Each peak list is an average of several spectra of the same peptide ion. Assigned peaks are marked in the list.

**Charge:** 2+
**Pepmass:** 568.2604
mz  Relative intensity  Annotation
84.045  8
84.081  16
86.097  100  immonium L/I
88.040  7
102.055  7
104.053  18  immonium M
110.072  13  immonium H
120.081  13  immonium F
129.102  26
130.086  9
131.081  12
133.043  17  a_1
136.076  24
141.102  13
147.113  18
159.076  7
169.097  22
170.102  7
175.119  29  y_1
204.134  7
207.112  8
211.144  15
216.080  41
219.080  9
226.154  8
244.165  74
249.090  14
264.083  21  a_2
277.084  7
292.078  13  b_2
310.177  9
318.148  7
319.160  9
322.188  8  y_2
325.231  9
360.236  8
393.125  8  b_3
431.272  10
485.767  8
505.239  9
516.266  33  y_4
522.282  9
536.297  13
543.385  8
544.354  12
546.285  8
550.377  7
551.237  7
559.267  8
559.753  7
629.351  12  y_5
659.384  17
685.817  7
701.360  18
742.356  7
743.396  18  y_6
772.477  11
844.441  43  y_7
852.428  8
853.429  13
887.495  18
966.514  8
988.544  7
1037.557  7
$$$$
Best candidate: C(cam)MTNIGHFR, 0.99
Theoretical neutral mass: 1134.5063 Da | Intensity explained: 36% | Protein match: Aconitate hydratase B (acnB, P36683) | Taxon: Escherichia coli | Order not shown by the fragments: C1-M2, G6-H7

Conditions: Sample from Escherichia coli. Which fragmentation method? HCD.